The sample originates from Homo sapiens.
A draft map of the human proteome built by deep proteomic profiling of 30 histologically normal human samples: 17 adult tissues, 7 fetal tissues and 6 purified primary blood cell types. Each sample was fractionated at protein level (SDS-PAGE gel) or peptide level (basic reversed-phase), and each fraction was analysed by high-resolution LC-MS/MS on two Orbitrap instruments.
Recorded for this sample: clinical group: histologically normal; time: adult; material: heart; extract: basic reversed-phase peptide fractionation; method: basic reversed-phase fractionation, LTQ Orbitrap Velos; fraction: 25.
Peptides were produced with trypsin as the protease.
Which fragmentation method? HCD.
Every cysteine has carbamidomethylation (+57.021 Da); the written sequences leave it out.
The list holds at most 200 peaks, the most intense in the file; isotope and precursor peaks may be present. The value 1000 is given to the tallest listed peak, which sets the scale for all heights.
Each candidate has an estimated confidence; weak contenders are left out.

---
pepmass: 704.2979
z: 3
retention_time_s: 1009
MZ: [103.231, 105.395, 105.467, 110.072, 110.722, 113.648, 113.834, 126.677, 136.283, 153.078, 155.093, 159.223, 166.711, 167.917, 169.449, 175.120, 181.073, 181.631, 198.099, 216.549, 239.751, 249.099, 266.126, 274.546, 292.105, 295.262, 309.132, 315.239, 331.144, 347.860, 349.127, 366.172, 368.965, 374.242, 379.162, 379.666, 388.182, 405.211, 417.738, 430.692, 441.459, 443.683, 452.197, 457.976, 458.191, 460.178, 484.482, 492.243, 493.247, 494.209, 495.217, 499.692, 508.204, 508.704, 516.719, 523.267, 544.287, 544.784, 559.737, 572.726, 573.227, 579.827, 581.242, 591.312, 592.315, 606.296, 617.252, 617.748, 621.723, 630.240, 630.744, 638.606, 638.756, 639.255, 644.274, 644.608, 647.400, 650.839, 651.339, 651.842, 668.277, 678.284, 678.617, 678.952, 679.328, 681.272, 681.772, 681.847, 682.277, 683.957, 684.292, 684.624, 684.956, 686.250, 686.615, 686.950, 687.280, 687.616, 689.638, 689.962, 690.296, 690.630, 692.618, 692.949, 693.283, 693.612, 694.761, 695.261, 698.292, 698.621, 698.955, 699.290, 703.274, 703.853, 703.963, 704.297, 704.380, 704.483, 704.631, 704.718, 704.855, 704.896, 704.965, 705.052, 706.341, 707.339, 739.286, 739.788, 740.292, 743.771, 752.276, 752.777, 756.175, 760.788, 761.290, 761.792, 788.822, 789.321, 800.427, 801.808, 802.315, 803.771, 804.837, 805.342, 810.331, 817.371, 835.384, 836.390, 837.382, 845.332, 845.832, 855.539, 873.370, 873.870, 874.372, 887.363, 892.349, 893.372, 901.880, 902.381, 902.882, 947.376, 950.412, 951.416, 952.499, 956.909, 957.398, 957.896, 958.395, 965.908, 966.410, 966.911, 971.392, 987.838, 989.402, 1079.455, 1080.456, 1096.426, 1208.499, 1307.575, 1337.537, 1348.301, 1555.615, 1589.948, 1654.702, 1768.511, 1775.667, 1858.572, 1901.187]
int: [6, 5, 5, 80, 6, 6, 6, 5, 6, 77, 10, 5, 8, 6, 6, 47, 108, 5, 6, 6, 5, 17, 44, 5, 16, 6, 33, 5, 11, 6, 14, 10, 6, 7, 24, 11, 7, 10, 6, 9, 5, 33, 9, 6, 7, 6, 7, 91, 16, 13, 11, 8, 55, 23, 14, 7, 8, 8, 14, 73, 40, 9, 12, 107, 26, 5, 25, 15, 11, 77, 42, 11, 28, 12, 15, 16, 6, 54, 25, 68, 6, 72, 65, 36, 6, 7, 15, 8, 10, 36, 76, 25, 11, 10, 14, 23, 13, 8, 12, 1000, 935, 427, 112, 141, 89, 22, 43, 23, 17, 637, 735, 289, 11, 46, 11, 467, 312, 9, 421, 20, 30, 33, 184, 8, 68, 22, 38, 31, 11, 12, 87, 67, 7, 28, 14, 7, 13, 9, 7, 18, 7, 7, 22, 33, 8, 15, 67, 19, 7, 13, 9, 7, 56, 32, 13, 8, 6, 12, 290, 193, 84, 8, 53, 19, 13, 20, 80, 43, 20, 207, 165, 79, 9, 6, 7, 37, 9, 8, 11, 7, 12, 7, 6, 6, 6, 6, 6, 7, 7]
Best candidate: (carb)-HQGHRDEEEDEDVSTER
Conf.: 99%
Other candidates: nothing close
PTMs: carbamylation on the N-terminus | Molecular formula: C81H123N29O38 | Theoretical neutral mass: 2109.8584 Da | Matched intensity: 55% | Cleavages seen: 14 of 16 | Protein match: Sarcoplasmic reticulum histidine-rich calcium-binding protein (HRC, P23327) | Position in protein: 345-361 | Organism: Homo sapiens
Peak assignments: y(1) at 175.120; y(3) at 405.211; y(4) at 492.243; y(5) at 591.312; y(6) at 706.341; y(7) at 835.384; y(8) at 950.412; y(9) at 1079.455; y(10) at 1208.499; y(11) at 1337.537; y(13)²⁺ at 804.837; y(14)²⁺ at 873.370; y(15)²⁺ at 901.880; y(16)²⁺ at 965.908; y(16)³⁺ at 644.274; b(1) at 181.073; b(2) at 309.132; b(7)²⁺ at 452.197; b(8)²⁺ at 516.719; b(9)²⁺ at 581.242; b(10)²⁺ at 638.756; b(12)²⁺ at 760.788; b(13)²⁺ at 810.331; y(3)-NH3 at 388.182; y(7)-H2O at 817.371; y(15)-NH3²⁺ at 893.372; y(16)-H2O²⁺ at 956.909; y(16)-NH3²⁺ at 957.398; b(2)-NH3 at 292.105; b(3)-NH3 at 349.127; b(6)-NH3²⁺ at 379.162; b(7)-NH3²⁺ at 443.683; b(8)-NH3²⁺ at 508.204; b(9)-NH3²⁺ at 572.726; b(10)-NH3²⁺ at 630.240; b(11)-NH3²⁺ at 694.761; b(12)-NH3²⁺ at 752.276; b(13)-NH3²⁺ at 801.808; b(14)-NH3²⁺ at 845.332; a(1) at 153.078; parent-H2O³⁺ at 698.292; parent-NH3³⁺ at 698.621; parent³⁺ at 704.297; immonium H at 110.072; b(6)-NH3²⁺ 13C at 379.666; y(4) 13C at 493.247; b(8)-NH3²⁺ 13C at 508.704; b(9)-NH3²⁺ 13C at 573.227; y(5) 13C at 592.315; b(10)-NH3²⁺ 13C at 630.744; b(10)²⁺ 13C at 639.255; y(16)³⁺ 13C at 644.608; b(11)-NH3²⁺ 13C at 695.261; parent-NH3³⁺ 13C at 698.955; parent-NH3³⁺ 13C2 at 699.290; parent³⁺ 13C at 704.631; y(6) 13C at 707.339; b(12)-NH3²⁺ 13C at 752.777; b(12)²⁺ 13C at 761.290; b(12)²⁺ 13C2 at 761.792; b(13)-NH3²⁺ 13C at 802.315; y(13)²⁺ 13C at 805.342; y(7) 13C at 836.390; b(14)-NH3²⁺ 13C at 845.832; y(14)²⁺ 13C at 873.870; y(14)²⁺ 13C2 at 874.372; y(15)²⁺ 13C at 902.381; y(15)²⁺ 13C2 at 902.882; y(8) 13C at 951.416; y(16)-NH3²⁺ 13C at 957.896; y(16)-NH3²⁺ 13C2 at 958.395; y(16)²⁺ 13C at 966.410; y(16)²⁺ 13C2 at 966.911; y(9) 13C at 1080.456